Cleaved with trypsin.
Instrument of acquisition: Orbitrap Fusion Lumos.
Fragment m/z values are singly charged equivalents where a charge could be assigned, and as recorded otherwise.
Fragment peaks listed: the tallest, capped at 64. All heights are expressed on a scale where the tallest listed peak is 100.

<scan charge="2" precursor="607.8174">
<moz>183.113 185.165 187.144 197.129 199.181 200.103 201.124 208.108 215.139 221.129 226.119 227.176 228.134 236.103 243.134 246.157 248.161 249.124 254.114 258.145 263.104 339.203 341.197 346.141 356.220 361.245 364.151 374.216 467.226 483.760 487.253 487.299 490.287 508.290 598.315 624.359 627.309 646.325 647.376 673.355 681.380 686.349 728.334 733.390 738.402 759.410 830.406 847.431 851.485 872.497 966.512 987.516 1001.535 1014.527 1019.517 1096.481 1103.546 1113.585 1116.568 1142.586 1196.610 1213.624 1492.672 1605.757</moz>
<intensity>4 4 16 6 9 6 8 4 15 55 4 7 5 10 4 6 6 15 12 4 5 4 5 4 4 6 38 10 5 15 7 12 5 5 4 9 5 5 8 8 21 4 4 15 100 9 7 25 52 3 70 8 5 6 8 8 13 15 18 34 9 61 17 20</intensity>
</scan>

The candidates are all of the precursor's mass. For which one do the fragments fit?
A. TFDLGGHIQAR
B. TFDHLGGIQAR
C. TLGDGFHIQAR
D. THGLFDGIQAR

Answer: A

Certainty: secure, 99%
Marked peaks:
m/z 246.157: y2
m/z 374.216: y3
m/z 487.299: y4
m/z 624.359: y5
m/z 681.380: y6
m/z 341.197: y6^2
m/z 738.402: y7
m/z 851.485: y8
m/z 966.512: y9
m/z 483.760: y9^2
m/z 1113.585: y10
m/z 249.124: b2
m/z 364.151: b3
m/z 728.334: b7
m/z 346.141: b3-H2O
m/z 221.129: a2
m/z 200.103: int QA
m/z 228.134: int LGG
m/z 263.104: int FD